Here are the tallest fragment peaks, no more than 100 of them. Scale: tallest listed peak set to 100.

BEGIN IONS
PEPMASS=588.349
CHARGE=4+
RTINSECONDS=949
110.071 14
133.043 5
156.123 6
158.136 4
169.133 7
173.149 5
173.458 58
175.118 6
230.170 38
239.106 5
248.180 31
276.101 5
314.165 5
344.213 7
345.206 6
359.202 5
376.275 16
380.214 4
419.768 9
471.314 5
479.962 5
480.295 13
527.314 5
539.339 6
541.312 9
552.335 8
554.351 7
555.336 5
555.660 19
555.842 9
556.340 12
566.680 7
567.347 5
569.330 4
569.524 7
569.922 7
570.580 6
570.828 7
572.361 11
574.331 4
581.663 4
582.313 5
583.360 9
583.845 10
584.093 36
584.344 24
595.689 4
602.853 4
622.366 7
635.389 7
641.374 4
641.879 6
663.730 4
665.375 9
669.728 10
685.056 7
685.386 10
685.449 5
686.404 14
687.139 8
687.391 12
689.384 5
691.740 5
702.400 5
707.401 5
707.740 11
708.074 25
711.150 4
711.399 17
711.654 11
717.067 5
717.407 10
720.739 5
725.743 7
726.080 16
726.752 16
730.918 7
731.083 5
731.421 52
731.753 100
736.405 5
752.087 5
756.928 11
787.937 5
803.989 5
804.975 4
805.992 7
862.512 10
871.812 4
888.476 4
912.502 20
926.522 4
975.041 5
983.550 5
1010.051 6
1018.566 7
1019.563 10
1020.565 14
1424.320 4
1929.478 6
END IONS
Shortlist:
* (+229.16)-NHK(+229.16)NEK(+229.16)PEFYK(+229.16) - 99%
Formula: C97[13C]16H176N22[15N]4O27
Monoisotopic mass: 2349.3616 Da
Intensity explained: 25%
Organism: Homo sapiens
Order not fixed by the main ion series: H2-K3, N4-E5, P7-E8
Matched peaks:
376.275  y(1)
539.339  y(2)
686.404  y(3)
912.502  y(5)
635.389  y(6) 2+
756.928  y(8) 2+
669.728  y(10) 3+
344.213  b(1)
419.768  b(3) 2+
541.312  b(5) 2+
480.295  b(6) 3+
555.660  b(8) 3+
583.845  parent-H2O 4+
584.093  parent-NH3 4+
110.071  imm. H
230.170  cleaved tag
584.344  parent-NH3 4+ iso1

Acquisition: The specimen is from Homo sapiens. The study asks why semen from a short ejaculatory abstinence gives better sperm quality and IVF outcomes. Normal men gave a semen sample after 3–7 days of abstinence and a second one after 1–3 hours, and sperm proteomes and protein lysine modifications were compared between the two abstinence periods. The sample: material: sperm from semen; clinical group: normal. Enzyme used for proteolysis: trypsin. Acquisition: HCD on Orbitrap Fusion.